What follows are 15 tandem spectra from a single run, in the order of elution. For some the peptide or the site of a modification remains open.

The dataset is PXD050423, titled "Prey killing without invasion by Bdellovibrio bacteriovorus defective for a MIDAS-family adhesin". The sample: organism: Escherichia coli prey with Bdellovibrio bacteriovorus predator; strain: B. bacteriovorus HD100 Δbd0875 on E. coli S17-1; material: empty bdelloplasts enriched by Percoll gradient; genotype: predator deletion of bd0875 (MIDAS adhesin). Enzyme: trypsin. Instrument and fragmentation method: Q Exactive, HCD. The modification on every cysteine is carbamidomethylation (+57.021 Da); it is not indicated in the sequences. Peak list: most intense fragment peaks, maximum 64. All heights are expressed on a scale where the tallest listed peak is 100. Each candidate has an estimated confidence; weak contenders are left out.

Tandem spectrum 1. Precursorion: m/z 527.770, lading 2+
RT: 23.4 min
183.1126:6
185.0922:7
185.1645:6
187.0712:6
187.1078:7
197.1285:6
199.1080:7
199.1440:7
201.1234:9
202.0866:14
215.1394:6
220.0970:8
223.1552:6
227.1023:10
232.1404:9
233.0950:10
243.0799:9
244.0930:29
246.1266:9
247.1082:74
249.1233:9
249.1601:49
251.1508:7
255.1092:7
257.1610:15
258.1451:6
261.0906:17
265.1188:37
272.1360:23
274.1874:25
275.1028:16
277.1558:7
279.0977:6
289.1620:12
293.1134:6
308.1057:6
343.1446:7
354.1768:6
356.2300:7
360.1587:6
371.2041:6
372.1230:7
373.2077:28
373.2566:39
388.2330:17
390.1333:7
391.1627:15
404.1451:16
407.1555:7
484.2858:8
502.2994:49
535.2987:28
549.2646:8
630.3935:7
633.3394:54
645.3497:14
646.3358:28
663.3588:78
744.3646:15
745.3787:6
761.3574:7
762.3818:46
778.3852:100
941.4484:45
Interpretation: IYDQFVNR
Match probability: 99%
Other candidates: none
Modifications: none
Cleavage: one end was not made by the enzyme
Ion assignments:
289.1620: y2
388.2330: y3
535.2987: y4
663.3588: y5
778.3852: y6
941.4484: y7
277.1558: b2
272.1360: y2-17
371.2041: y3-17
646.3358: y5-17
761.3574: y6-17
249.1601: a2
391.1627: internal DQF
407.1555: internal YDQ

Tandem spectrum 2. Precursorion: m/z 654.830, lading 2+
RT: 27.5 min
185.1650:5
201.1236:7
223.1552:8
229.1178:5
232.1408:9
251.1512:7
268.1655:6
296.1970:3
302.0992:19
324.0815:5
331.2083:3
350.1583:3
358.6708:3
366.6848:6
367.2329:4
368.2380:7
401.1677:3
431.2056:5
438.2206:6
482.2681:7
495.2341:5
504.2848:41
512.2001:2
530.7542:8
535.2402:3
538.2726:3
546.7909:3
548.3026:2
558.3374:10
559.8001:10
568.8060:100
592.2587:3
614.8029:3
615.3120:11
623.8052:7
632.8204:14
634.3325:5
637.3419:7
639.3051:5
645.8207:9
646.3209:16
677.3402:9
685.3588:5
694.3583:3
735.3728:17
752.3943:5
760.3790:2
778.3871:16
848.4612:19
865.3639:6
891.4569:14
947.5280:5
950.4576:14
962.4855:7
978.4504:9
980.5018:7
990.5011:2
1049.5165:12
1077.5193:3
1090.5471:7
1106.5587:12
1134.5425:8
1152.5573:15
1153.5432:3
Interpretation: none found

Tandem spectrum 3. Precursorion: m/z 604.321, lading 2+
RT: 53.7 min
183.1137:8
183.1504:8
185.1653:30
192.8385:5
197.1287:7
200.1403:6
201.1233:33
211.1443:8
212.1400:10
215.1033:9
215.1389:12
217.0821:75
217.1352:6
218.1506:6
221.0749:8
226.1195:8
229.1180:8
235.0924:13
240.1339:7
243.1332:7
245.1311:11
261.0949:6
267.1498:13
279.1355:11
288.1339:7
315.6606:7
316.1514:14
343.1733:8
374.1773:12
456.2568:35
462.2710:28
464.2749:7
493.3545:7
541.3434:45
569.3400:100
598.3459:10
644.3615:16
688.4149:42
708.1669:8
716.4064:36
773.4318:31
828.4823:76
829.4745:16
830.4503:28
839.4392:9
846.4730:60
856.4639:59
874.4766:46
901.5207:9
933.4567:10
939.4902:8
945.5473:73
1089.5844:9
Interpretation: RGELLFGTVDT
Match probability: 99%
Other candidates: none
Modifications: none
Cleavage: one end was not made by the enzyme
Ion assignments:
235.0924: y2
343.1733: b3
456.2568: b4
569.3400: b5
716.4064: b6
773.4318: b7
874.4766: b8
217.0821: y2-18
316.1514: y3-18
856.4639: b8-18
541.3434: a5
688.4149: a6

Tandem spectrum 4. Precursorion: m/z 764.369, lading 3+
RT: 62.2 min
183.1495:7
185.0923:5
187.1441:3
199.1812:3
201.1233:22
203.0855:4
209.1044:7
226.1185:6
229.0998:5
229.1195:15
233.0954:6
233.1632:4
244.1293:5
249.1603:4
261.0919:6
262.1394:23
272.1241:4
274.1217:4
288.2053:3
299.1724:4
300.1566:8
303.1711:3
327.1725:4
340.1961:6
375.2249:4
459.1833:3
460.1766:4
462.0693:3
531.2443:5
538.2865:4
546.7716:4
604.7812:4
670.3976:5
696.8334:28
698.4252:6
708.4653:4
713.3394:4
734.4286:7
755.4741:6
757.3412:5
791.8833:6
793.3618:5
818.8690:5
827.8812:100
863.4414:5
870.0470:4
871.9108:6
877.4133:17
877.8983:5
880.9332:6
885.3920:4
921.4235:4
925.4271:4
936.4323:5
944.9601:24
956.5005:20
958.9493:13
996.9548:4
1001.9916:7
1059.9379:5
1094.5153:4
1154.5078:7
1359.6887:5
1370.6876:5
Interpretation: AAMESGVATRPIADFDVYIDK with a sodium ion in place of a proton (+21.982 Da) (unlocalised)
Match probability: 40%
Other candidates: none
Ion assignments:
262.1394: y2
375.2249: y3
538.2865: y4
921.4235: y7
944.9601: y17^2+
274.1217: b3
1370.6876: b14
827.8812: b16^2+
877.4133: b17^2+
958.9493: b18^2+
244.1293: y2-18
757.3412: y6-17
818.8690: b16-18^2+
201.1233: internal ID-28
203.0855: internal AM
229.1195: internal ID
233.0954: internal ME-28
261.0919: internal ME
300.1566: internal IAD

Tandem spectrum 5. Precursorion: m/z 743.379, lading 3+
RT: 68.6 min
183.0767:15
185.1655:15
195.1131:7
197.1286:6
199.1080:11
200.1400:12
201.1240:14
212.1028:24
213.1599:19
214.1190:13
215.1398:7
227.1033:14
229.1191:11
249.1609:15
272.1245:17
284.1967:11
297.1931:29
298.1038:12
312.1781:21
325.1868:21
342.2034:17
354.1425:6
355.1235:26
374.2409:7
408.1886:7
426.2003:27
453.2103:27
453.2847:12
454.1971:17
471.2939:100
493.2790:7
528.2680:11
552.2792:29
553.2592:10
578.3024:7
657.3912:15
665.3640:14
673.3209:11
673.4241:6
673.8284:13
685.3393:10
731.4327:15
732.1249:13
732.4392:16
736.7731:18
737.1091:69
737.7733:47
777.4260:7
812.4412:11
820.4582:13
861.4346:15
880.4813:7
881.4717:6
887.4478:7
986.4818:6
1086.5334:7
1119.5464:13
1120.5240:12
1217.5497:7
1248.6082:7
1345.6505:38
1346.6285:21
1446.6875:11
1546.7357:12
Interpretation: QADGVVIVTPEYNYSVPGGLK plus a sodium ion in place of a proton (+21.982 Da), site not determined
Match probability: 40%
Other candidates: none
Ion assignments:
374.2409: y4
471.2939: y5
657.3912: y7
820.4582: y8
1248.6082: y11
1345.6505: y12
673.3209: y12^2+
1446.6875: y13
183.0767: b2-17
298.1038: b3-17
354.1425: b4-18
355.1235: b4-17
453.2103: b5-18
454.1971: b5-17
552.2792: b6-18
553.2592: b6-17
665.3640: b7-18
212.1028: internal PGG
272.1245: internal DGV
325.1868: internal PGGL
673.8284: y12^2+ M+1

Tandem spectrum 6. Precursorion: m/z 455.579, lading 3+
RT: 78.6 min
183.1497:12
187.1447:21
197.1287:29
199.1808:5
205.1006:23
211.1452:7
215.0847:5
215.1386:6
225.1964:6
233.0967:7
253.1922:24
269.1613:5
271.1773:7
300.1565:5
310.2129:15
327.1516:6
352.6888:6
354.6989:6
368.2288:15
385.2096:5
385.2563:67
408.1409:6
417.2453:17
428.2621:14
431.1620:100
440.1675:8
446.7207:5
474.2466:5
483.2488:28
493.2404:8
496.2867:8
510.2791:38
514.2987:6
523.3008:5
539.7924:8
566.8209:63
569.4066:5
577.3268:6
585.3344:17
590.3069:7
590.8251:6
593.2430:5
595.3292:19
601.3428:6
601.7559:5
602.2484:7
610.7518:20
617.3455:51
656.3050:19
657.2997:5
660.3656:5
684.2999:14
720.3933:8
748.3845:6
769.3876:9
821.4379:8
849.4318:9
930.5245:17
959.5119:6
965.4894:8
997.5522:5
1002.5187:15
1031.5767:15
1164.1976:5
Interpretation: none found

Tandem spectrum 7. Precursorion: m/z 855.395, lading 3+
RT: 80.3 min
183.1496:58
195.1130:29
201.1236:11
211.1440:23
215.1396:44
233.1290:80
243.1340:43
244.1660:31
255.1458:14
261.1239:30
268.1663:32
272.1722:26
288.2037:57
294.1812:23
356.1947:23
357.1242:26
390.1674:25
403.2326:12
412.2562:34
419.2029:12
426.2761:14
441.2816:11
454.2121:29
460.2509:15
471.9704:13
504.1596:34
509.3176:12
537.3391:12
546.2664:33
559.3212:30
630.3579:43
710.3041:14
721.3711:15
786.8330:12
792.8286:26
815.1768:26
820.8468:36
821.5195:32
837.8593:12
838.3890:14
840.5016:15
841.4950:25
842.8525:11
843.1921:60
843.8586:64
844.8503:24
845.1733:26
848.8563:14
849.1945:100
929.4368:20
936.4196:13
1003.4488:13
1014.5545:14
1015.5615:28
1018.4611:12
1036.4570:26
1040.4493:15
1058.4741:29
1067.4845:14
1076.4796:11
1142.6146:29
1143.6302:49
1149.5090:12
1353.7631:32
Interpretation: LGPYEFICTGRPDEGIPAVCFK + a calcium ion in place of two protons (+37.947 Da) (site open)
Match probability: 40%
Other candidates: none
Ion assignments:
294.1812: y2
454.2121: y3
721.3711: y6
1058.4741: y9
929.4368: y16^2+
1067.4845: y18^2+
268.1663: b3
1040.4493: y9-18

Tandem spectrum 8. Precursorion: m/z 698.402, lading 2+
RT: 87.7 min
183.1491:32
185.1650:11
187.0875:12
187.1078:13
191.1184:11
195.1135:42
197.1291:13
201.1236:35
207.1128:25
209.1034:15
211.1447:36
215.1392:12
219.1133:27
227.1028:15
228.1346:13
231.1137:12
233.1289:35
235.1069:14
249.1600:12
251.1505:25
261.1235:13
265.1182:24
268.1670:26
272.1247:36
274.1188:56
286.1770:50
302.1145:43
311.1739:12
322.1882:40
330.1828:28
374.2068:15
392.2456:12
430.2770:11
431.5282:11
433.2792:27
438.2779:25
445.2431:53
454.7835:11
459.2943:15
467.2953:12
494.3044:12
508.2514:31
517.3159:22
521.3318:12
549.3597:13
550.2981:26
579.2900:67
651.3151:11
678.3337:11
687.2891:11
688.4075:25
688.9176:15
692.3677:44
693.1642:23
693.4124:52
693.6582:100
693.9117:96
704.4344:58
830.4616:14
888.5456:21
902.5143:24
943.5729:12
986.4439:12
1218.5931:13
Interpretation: not identified

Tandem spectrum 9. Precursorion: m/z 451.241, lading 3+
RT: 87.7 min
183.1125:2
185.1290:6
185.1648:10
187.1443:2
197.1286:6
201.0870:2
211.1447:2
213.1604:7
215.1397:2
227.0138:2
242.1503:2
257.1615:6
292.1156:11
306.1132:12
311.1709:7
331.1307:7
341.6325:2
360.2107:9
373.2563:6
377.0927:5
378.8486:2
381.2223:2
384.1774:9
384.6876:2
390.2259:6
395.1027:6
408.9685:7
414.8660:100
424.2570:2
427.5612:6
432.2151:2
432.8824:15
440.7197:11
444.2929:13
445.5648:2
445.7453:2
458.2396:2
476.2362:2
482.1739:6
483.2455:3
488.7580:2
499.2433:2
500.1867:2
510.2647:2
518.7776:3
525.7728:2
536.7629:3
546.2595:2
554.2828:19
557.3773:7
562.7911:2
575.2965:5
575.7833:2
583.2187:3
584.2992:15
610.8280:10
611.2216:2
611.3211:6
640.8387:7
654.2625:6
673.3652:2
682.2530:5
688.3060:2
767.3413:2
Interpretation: ALMQEALLAVVR + a calcium ion in place of two protons (+37.947 Da) (site open)
Match probability: 90%
Other candidates: none
Ion assignments:
373.2563: y3
444.2929: y4
557.3773: y5
518.7776: y9^2+
584.2992: y10^2+
640.8387: y11^2+
427.5612: y11^3+
185.1290: b2
611.2216: b5
682.2530: b6
257.1615: y2-17
445.7453: y8-18^2+
510.2647: y9-17^2+
575.2965: y10-18^2+
575.7833: y10-17^2+
583.2187: a5
654.2625: a6
445.5648: precursor-17^3+

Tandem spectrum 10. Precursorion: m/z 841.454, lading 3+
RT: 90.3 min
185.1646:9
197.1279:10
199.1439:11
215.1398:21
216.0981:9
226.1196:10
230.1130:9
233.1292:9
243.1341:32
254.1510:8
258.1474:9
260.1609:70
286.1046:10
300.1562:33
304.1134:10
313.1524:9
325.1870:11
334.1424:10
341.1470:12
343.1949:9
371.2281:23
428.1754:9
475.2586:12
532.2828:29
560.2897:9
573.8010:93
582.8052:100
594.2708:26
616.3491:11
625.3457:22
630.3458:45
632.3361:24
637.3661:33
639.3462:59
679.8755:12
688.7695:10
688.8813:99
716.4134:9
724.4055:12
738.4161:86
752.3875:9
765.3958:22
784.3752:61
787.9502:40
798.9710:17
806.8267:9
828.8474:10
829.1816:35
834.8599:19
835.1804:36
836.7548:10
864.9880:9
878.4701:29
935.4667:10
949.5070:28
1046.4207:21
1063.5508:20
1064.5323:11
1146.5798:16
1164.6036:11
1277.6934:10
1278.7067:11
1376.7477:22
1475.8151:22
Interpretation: KLEEHGALANTIVVVATASESAALQ
Match probability: 90%
Other candidates: none
Modifications: none
Cleavage: one end was not made by the enzyme
Ion assignments:
260.1609: y2
1146.5798: y12
371.2281: b3
765.3958: b7
878.4701: b8
949.5070: b9
475.2586: b9^2+
1063.5508: b10
532.2828: b10^2+
1164.6036: b11
582.8052: b11^2+
1277.6934: b12
639.3462: b12^2+
1376.7477: b13
688.8813: b13^2+
1475.8151: b14
738.4161: b14^2+
787.9502: b15^2+
243.1341: y2-17
573.8010: b11-18^2+
630.3458: b12-18^2+
679.8755: b13-18^2+
864.9880: b17-18^2+
197.1279: internal TI-18
199.1439: internal VV
215.1398: internal TI
216.0981: internal NT
230.1130: internal SAA
286.1046: internal SES-18
304.1134: internal SES
343.1949: internal VATA
1278.7067: b12 M+1

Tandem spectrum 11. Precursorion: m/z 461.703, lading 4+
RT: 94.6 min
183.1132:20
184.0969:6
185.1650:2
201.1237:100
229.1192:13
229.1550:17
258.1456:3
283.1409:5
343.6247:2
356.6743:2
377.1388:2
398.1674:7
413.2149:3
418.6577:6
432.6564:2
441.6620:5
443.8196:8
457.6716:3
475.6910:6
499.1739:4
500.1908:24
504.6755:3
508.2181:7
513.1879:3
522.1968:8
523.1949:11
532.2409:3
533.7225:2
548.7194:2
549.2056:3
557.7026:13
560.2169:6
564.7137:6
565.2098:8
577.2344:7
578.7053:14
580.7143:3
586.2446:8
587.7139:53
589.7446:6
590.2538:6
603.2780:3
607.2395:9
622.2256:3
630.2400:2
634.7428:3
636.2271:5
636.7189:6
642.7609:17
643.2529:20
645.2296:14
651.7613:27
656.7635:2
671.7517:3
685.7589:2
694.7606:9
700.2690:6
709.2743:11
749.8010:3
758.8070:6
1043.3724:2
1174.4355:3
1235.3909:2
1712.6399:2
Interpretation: DLVVDMGQFYAQYEK plus a calcium ion in place of two protons (+37.947 Da), site not determined
Match probability: 30%
Other candidates: none
Ion assignments:
586.2446: y9^2+
651.7613: y10^2+
709.2743: y11^2+
758.8070: y12^2+
229.1192: b2
548.7194: y8-18^2+
577.2344: y9-18^2+
642.7609: y10-18^2+
643.2529: y10-17^2+
700.2690: y11-18^2+
749.8010: y12-18^2+
201.1237: a2

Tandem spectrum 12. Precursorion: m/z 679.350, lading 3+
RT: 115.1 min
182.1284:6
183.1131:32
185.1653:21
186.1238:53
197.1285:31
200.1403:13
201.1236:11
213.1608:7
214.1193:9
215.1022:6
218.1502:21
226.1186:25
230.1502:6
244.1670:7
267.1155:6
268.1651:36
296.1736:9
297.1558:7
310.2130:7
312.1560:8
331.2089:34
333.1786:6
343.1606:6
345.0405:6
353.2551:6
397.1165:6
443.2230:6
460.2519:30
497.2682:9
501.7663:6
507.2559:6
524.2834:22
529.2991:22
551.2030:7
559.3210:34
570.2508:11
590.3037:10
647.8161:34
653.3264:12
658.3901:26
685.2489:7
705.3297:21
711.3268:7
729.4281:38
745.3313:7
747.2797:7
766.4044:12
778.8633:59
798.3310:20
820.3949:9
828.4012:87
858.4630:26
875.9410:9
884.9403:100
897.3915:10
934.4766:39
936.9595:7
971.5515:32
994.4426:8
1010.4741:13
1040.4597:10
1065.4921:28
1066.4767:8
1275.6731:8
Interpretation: APVIVFDDADIEAVVEGVR and a sodium ion in place of a proton (+21.982 Da), position not fixed by the fragments
Match probability: 90%
Other candidates: none
Ion assignments:
331.2089: y3
460.2519: y4
559.3210: y5
658.3901: y6
729.4281: y7
858.4630: y8
971.5515: y9
590.3037: y11^2+
647.8161: y12^2+
705.3297: y13^2+
778.8633: y14^2+
828.4012: y15^2+
884.9403: y16^2+
934.4766: y17^2+
268.1651: b3
1065.4921: b10
443.2230: y4-17
875.9410: y16-18^2+
185.1653: internal VI-28
197.1285: internal PV
213.1608: internal VI
310.2130: internal PVI

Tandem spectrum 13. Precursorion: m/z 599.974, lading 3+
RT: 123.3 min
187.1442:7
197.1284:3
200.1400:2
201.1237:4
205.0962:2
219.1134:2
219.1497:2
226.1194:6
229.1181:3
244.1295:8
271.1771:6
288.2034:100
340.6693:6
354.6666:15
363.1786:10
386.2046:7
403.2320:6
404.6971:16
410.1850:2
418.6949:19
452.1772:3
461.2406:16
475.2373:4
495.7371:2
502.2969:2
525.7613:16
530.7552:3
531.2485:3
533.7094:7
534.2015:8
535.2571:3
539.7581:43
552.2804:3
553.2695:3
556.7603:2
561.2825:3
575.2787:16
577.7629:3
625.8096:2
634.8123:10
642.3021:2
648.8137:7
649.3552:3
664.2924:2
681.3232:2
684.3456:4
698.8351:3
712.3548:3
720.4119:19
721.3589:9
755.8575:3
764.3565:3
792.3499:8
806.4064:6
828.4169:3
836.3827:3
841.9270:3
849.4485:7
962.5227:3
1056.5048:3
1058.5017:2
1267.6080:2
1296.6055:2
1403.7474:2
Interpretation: AATILAEQLEAFVDLR plus a calcium ion in place of two protons (+37.947 Da), site not determined
Match probability: 90%
Other candidates: none
Ion assignments:
288.2034: y2
403.2320: y3
502.2969: y4
649.3552: y5
720.4119: y6
849.4485: y7
962.5227: y8
721.3589: y12^2+
828.4169: y14^2+
244.1295: b3
836.3827: b8
1296.6055: b12
271.1771: y2-17
386.2046: y3-17
712.3548: y12-18^2+
226.1194: b3-18
461.2406: internal LEAF

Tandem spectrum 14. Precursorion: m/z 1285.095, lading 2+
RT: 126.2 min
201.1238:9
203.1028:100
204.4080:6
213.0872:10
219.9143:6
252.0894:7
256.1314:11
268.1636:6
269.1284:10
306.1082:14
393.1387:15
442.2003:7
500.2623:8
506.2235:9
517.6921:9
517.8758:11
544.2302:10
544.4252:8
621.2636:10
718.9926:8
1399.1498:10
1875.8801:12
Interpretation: VM(+15.99)TGTDSVIDHWSPYGLGDMLEK at M+2
Match probability: 25%
Other candidates: VMTGTDSVIDHWSPYGLGDM(+15.99)LEK at M+2 (prob. 10%)
Ion assignments (first sequence):
506.2235: b5
621.2636: b6
1875.8801: b17

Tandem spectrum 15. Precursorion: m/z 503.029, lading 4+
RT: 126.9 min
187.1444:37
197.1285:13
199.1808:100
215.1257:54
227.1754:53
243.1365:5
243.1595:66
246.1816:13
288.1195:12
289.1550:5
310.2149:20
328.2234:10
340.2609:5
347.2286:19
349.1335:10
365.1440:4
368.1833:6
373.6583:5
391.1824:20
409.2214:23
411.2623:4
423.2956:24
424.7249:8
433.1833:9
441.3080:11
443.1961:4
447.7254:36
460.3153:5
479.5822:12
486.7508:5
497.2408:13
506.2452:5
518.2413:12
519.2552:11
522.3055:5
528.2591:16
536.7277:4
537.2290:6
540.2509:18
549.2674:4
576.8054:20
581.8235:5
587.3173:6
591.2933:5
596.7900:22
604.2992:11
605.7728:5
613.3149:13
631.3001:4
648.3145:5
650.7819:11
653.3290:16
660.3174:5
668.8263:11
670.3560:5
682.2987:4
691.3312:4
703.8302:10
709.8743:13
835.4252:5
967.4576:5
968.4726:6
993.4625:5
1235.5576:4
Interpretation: LIITITEGIPTLDMLTVK + a calcium ion in place of two protons (+37.947 Da) (site open)
Match probability: 40%
Other candidates: none
Ion assignments:
246.1816: y2
347.2286: y3
460.3153: y4
528.2591: y9^2+
613.3149: y11^2+
835.4252: y15^2+
227.1754: b2
340.2609: b3
441.3080: b4
519.2552: y9-18^2+
604.2992: y11-18^2+
668.8263: y12-18^2+
423.2956: b4-18
199.1808: a2
288.1195: internal TEG
310.2149: internal IIT-18
328.2234: internal IIT